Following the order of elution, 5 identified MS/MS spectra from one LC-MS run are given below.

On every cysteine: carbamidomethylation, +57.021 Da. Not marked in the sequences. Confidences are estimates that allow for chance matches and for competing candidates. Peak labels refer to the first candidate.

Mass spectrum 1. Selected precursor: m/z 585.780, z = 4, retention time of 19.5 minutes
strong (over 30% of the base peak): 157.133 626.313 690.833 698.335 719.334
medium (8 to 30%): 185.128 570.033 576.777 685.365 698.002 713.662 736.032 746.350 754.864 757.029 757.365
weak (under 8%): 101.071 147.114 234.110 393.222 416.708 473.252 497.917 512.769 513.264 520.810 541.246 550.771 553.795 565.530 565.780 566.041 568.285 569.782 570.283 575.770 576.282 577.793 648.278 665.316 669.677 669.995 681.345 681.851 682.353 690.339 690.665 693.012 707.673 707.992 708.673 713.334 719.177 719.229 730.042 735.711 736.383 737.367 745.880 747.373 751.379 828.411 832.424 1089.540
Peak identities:
m/z 101.071: Q immonium
m/z 157.133: a2
m/z 185.128: b2
m/z 569.782: precursor-CH4SO++++
m/z 576.777: y11++
m/z 626.313: y12++
m/z 685.365: b6
m/z 690.833: y13++
m/z 719.334: y19+++
m/z 746.350: y14-NH3++
m/z 754.864: y14++
m/z 757.029: y20+++
m/z 757.365: y20+++ M+1
m/z 832.424: y8-H2O
Candidate sequences:
* ALSRQEM[Oxidation]QEVQSSRSGRGGNF (0.90)
Theoretical neutral mass: 2339.1037 Da
Backbone bonds with an ion: 7 of 20
Observed mass: 2339.091 Da

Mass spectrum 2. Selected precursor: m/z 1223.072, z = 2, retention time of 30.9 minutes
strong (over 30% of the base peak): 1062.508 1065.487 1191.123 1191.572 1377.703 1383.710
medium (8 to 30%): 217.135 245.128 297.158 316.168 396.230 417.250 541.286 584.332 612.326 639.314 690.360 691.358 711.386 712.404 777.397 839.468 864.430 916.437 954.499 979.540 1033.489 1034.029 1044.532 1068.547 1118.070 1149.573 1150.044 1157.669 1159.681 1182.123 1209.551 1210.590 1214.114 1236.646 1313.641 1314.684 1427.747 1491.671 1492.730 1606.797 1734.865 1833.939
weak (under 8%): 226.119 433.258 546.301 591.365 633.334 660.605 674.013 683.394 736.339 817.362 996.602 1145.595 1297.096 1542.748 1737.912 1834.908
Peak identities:
m/z 217.135: a2
m/z 245.128: b2
m/z 297.158: int APQ
m/z 316.168: b3
m/z 396.230: int PQAV
m/z 417.250: y4
m/z 541.286: b5
m/z 546.301: y5
m/z 612.326: b6
m/z 633.334: y6
m/z 639.314: int PQAVQD
m/z 683.394: a7
m/z 711.386: b7
m/z 1062.508: y11
m/z 1065.487: y21++
m/z 1209.551: y12
m/z 1313.641: y14-CH4SO
m/z 1491.671: y15
Candidate sequences:
* FPAPQAVQDNPAM[Oxidation]PTSSGSEGNVK (0.90)
Theoretical neutral mass: 2444.1278 Da
Backbone bonds with an ion: 11 of 23
Observed mass: 2444.129 Da

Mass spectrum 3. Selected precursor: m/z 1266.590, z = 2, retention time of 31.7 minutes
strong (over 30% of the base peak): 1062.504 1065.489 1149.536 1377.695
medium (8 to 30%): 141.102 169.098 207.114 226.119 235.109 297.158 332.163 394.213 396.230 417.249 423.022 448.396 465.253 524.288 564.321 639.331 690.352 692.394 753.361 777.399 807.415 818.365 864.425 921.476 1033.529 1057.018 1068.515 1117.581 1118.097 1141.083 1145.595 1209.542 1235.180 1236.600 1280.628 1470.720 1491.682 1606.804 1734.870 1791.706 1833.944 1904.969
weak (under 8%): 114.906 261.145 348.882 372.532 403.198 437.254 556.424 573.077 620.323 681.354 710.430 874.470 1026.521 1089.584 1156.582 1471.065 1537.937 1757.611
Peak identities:
m/z 207.114: a2
m/z 235.109: b2
m/z 297.158: int APQ
m/z 332.163: b3
m/z 403.198: b4
m/z 417.249: y4
m/z 690.352: y7
m/z 1062.504: y11
m/z 1065.489: y21++
m/z 1149.536: y23++
m/z 1209.542: y12
m/z 1491.682: y15
Candidate sequences:
* SFPAPQAVQDNPAM[Oxidation]PTSSGSEGNVK (0.90)
Theoretical neutral mass: 2531.1598 Da
Backbone bonds with an ion: 8 of 24
Observed mass: 2531.165 Da

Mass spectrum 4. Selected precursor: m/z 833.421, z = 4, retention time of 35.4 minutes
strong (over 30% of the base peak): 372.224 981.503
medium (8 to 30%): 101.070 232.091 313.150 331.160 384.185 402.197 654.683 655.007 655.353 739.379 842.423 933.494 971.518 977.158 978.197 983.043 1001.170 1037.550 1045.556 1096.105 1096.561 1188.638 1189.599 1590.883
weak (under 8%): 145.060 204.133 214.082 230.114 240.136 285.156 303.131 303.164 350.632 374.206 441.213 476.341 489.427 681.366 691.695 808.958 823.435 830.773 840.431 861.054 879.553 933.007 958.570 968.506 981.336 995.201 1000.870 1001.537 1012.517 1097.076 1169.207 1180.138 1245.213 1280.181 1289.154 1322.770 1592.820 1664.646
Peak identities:
m/z 101.070: Q immonium
m/z 145.060: b2
m/z 204.133: y2
m/z 214.082: b3-H2O
m/z 230.114: int QT
m/z 232.091: b3
m/z 240.136: int APA
m/z 303.164: a4
m/z 313.150: b4-H2O
m/z 331.160: b4
m/z 372.224: y4
m/z 384.185: b5-H2O
m/z 402.197: b5
m/z 823.435: y15-NH3++
m/z 977.158: y28+++
m/z 981.503: y18++
m/z 1188.638: y11-NH3
Candidate sequences:
* SGSVAPANSALGQTQPSDQDTLVQRAEHIPAGK (0.90)
Theoretical neutral mass: 3329.6600 Da
Backbone bonds with an ion: 7 of 32
Observed mass: 3329.655 Da

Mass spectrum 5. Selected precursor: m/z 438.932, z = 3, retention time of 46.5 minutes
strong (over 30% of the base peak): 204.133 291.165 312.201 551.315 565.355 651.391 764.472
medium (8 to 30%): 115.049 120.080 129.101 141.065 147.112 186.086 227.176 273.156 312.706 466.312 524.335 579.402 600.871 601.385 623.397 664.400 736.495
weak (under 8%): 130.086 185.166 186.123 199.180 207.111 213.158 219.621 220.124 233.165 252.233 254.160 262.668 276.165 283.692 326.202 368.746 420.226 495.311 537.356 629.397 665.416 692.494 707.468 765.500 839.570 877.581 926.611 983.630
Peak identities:
m/z 115.049: b2
m/z 120.080: F immonium
m/z 129.101: y1-H2O
m/z 130.086: y1-NH3
m/z 147.112: y1
m/z 185.166: int LV-CO
m/z 186.086: b3
m/z 186.123: y2-H2O
m/z 199.180: int LL-CO
m/z 204.133: y2
m/z 213.158: int LV
m/z 219.621: y4++
m/z 220.124: b5++
m/z 227.176: int LL
m/z 254.160: int PR
m/z 273.156: y3-H2O
m/z 276.165: y5++
m/z 291.165: y3
m/z 326.202: b7++
m/z 420.226: y4-H2O
m/z 466.312: int PRLV
m/z 551.315: y5
m/z 565.355: y10++
m/z 600.871: y11++
m/z 623.397: a7
m/z 651.391: b7
m/z 664.400: y6
m/z 764.472: b8
Candidate sequences:
* GGAPRLVLLFSGK (0.99)
Theoretical neutral mass: 1313.7820 Da
Backbone bonds with an ion: 9 of 12
Observed mass: 1313.774 Da

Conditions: The material is from Homo sapiens. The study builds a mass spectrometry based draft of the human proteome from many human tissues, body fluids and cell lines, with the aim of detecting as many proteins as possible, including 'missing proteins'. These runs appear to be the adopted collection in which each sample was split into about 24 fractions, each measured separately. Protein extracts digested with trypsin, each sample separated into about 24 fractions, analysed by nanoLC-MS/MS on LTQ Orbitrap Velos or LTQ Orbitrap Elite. The fragmentation method was HCD.